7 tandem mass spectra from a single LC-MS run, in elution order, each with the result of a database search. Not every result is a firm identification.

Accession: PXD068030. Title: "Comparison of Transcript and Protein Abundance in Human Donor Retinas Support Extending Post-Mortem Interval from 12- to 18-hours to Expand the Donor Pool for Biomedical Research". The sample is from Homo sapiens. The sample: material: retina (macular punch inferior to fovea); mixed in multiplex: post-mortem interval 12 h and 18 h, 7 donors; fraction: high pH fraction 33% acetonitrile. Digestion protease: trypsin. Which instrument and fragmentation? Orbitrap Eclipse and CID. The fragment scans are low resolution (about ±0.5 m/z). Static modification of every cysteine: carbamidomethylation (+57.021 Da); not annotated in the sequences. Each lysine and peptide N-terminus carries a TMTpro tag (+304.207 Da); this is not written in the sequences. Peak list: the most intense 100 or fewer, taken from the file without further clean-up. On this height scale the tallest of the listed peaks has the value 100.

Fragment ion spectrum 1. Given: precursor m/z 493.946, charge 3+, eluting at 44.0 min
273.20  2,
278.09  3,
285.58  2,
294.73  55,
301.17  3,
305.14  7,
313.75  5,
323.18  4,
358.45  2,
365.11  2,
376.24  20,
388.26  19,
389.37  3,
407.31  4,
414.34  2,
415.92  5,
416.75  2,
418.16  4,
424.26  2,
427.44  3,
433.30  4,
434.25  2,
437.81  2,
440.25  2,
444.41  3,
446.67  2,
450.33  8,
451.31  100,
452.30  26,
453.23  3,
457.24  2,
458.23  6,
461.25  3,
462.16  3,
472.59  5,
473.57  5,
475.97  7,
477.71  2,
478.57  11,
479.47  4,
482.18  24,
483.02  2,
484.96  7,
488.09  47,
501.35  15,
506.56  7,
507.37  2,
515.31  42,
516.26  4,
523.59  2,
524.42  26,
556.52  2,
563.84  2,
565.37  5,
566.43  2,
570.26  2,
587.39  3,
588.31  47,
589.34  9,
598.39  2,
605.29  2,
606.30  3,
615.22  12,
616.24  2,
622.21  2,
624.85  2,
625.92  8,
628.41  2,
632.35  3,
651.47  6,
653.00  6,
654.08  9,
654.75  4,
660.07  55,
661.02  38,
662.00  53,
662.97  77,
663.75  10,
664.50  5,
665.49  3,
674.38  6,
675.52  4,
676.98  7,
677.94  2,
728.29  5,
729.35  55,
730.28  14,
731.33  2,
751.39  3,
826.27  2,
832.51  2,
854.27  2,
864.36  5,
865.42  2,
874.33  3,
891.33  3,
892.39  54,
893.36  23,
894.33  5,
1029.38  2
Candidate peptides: unidentified

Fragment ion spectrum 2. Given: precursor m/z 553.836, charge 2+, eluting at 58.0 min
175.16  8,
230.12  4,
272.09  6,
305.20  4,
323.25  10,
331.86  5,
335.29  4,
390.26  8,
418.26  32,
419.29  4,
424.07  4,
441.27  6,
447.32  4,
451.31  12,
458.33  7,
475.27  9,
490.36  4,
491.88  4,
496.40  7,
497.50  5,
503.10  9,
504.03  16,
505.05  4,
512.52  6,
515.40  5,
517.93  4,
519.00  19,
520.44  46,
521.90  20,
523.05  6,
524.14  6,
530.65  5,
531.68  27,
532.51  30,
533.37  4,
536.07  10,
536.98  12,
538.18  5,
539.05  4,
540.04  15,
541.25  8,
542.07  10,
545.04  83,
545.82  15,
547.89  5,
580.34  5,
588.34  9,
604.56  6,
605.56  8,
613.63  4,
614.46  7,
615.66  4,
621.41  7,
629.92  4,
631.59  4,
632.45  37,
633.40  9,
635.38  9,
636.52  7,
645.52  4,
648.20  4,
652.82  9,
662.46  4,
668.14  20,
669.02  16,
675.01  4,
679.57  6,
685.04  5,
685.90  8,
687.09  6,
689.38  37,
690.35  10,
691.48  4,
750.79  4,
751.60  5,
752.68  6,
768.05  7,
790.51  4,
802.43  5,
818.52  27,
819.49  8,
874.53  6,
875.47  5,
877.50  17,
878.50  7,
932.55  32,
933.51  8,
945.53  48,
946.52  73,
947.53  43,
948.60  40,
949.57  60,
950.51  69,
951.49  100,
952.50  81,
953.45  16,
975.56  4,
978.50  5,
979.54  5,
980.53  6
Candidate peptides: unassigned

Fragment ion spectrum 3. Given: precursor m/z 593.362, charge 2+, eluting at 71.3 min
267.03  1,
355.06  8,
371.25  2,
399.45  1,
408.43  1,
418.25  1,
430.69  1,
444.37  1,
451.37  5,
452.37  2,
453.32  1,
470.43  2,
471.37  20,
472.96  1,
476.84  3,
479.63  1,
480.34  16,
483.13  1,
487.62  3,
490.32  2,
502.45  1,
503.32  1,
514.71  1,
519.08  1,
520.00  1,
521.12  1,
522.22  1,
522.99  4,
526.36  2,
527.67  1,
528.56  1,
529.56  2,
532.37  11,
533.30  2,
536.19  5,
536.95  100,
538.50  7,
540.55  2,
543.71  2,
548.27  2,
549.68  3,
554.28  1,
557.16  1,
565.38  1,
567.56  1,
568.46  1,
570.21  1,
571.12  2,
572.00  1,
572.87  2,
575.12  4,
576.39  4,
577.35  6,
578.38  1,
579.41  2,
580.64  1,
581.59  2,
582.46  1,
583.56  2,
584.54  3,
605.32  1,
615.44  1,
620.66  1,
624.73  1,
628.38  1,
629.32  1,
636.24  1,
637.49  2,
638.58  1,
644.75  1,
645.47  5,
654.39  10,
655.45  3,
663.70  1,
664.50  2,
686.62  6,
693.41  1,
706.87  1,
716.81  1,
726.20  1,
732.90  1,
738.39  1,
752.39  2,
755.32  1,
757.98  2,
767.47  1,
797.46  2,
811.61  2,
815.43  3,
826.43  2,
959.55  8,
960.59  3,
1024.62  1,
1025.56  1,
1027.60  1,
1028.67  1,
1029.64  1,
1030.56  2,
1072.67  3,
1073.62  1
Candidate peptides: no reliable match

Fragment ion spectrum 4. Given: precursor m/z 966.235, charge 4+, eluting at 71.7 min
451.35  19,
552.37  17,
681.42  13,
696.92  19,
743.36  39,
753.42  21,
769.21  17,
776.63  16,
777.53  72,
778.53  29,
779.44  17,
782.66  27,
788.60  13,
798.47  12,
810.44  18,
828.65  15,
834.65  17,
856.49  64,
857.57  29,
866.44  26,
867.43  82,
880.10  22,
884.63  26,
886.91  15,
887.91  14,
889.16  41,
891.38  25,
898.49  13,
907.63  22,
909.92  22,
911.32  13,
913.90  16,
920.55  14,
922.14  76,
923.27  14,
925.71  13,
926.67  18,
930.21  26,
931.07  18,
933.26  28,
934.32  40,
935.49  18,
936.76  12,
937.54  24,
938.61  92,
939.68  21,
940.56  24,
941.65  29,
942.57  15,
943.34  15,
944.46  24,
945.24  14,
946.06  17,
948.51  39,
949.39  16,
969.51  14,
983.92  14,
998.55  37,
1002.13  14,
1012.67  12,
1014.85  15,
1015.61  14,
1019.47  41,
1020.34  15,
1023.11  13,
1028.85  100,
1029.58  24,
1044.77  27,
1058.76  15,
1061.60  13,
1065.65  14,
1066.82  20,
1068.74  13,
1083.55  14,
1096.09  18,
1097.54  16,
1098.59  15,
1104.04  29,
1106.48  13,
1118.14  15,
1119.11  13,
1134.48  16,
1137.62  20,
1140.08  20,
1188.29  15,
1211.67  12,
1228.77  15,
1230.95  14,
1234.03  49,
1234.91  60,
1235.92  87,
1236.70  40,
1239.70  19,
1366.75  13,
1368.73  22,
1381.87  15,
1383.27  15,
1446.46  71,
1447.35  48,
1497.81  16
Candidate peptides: unassigned

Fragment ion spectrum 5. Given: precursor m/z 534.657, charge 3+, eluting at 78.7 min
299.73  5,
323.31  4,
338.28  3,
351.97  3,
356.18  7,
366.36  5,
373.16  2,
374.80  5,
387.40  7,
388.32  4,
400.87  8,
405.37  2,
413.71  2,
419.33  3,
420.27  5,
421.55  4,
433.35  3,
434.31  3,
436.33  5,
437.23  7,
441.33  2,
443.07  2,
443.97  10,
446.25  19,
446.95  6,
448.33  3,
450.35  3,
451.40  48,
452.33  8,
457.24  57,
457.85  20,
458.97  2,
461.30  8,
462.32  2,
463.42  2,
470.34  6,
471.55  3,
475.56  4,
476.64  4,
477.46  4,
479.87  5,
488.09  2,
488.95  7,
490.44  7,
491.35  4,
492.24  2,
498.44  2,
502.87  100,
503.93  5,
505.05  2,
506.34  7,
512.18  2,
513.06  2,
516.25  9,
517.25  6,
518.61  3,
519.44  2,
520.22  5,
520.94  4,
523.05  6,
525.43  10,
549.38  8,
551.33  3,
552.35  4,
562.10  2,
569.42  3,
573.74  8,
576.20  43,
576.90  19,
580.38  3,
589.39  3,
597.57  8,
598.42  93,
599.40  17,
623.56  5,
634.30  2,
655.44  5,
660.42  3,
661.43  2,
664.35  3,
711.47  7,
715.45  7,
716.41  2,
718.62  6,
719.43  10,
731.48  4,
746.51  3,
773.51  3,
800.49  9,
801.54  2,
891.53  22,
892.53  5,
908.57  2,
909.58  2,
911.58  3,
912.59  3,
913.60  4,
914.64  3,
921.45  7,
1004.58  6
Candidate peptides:
1) LLEACIFK, 0.75
Assignments: y1 at 451.40 | y2 at 598.42 | y3 at 711.47 | b3 at 660.42 | b4 at 731.48 | b5 at 891.53 | b5^2 at 446.25 | b6 at 1004.58 | b6^2 at 502.87 | b7^2 at 576.20 | y1 13C at 452.33 | y2 13C at 599.40 | b5 13C at 892.53

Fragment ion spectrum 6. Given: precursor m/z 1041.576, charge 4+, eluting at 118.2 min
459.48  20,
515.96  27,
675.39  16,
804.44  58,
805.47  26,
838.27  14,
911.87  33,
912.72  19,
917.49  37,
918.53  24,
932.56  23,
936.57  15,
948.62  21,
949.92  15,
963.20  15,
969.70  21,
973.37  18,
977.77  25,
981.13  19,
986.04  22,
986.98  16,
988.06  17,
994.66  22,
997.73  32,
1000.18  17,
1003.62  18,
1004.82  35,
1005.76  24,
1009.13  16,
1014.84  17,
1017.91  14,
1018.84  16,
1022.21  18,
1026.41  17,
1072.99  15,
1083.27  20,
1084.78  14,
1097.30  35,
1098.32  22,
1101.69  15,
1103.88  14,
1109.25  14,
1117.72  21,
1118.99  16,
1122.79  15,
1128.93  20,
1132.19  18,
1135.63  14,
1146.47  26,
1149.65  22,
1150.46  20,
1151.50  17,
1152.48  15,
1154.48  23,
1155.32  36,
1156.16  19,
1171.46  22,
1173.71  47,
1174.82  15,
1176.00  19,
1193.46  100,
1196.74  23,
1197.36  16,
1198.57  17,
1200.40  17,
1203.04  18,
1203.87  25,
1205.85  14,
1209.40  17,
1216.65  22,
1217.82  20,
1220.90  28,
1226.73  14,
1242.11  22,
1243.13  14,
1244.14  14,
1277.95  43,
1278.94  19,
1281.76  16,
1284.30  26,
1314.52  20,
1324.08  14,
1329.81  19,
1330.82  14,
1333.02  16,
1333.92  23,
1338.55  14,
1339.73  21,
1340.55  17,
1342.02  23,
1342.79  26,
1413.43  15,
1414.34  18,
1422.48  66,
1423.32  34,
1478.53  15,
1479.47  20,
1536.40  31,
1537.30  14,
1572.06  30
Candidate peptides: not identified

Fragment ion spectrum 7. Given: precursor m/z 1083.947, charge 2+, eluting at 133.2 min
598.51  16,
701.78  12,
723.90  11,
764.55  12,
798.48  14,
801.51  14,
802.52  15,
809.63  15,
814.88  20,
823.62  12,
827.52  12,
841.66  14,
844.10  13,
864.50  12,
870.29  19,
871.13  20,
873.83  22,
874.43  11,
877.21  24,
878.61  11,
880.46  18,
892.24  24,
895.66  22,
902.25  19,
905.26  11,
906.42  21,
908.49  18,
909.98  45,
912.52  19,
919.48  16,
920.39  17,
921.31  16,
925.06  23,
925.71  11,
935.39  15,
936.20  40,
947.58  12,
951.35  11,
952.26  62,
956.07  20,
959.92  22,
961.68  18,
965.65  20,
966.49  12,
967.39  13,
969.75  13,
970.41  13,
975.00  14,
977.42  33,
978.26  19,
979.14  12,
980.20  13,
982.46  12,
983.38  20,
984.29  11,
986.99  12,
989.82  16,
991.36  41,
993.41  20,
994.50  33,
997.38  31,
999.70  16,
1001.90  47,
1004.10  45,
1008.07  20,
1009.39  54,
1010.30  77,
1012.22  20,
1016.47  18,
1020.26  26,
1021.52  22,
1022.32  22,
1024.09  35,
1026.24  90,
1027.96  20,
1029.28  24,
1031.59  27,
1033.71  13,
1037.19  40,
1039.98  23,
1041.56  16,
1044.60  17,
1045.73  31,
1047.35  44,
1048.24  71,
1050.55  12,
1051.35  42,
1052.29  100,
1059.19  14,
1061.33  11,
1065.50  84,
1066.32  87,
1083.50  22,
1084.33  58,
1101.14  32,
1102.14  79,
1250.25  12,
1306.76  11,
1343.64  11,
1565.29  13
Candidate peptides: not identified